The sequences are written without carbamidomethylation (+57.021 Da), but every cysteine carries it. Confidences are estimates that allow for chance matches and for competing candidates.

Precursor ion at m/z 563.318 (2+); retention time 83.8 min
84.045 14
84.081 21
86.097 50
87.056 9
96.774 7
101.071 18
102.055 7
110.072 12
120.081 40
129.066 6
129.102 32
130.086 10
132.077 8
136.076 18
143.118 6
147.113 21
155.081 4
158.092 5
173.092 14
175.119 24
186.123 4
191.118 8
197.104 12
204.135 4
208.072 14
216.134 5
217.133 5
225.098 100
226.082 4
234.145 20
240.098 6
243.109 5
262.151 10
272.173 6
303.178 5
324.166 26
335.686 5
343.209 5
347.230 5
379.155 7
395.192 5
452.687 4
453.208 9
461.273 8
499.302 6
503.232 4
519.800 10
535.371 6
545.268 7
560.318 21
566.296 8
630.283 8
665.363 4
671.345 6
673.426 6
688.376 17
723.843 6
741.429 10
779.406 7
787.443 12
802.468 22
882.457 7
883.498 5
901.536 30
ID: SHVEIVNLSK
Reliability: almost certain, 99%
PTMs: none
Molecular formula: C49H84N14O16
Monoisotopic mass: 1124.6190 Da
Bond coverage: 9 of 9
Order not fixed by the main ion series: none
Explained peaks: 225.098: b(2), 86.097: Imm-L/I, 129.102: y(1)-H2O, 901.536: y(8), 324.166: b(3), 802.468: y(7), 147.113: y(1), 84.081: Imm-K-NH3, 234.145: y(2), 84.045: Imm-E-H2O, 197.104: a(2), 110.072: Imm-H, 519.800: y(9)++, 130.086: y(1)-NH3, 87.056: Imm-N, 453.208: b(4), 566.296: b(5), 461.273: y(4), 102.055: Imm-E, 779.406: b(7), 673.426: y(6), 347.230: y(3), 216.134: y(2)-H2O, 665.363: b(6)

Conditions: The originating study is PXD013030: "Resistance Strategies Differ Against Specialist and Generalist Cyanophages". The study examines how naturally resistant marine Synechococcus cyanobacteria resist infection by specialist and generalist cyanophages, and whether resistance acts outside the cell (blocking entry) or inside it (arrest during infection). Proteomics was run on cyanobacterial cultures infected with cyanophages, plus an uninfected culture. The sample: organism: Synechococcus; treatment: cyanophage infection. The peptides result from digestion with trypsin. Mass spectrometer Q Exactive, fragmentation HCD.